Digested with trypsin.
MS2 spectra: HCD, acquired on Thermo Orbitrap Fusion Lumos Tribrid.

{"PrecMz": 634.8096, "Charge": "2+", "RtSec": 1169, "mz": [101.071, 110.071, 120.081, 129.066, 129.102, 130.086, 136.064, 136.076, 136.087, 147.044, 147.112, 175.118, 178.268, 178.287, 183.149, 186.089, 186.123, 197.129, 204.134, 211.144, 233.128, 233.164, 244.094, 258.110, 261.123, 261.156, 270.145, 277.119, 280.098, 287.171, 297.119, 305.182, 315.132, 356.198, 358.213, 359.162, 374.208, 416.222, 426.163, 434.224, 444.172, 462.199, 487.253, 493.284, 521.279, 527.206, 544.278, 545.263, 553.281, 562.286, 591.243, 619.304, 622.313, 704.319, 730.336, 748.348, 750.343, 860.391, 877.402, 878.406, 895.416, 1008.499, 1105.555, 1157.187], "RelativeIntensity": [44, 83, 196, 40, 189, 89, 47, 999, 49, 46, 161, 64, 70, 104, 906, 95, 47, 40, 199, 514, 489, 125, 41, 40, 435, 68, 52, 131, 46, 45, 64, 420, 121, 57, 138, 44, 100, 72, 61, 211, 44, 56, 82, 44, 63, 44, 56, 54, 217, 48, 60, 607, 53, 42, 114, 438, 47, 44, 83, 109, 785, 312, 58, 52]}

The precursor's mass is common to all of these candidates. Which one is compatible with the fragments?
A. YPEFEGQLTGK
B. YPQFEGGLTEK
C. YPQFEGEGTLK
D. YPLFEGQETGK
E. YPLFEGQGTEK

D fits best. Matched b and y ions per candidate: 7 for A, 5 for B, 5 for C, 14 for D and 12 for E.

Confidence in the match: 99%
Marked peaks: 101.07 [imm Q]; 120.08 [imm F]; 129.10 [y1-H2O]; 130.09 [y1-NH3]; 136.08 [imm Y]; 147.11 [y1]; 183.15 [int(PL-CO)]; 186.09 [int(GQ)]; 186.12 [y2-H2O]; 204.13 [y2]; 211.14 [int(PL)]; 233.13 [a2]; 258.11 [int(QE)]; 261.12 [b2]; 277.12 [int(FE)]; 287.17 [y3-H2O]; 297.12 [int(EGQ-H2O)]; 305.18 [y3]; 315.13 [int(EGQ)]; 356.20 [b3-H2O]; 358.21 [int(PLF)]; 374.21 [b3]; 434.22 [y4]; 444.17 [int(EGQE)]; 462.20 [int(FEGQ)]; 487.25 [int(PLFE)]; 493.28 [a4]; 521.28 [b4]; 544.28 [y5-H2O]; 553.28 [y10++]; 562.29 [y5]; 619.30 [y6]; 730.34 [y7-H2O]; 748.35 [y7]; 877.40 [y8-H2O]; 895.42 [y8]; 1008.50 [y9]; 1105.56 [y10]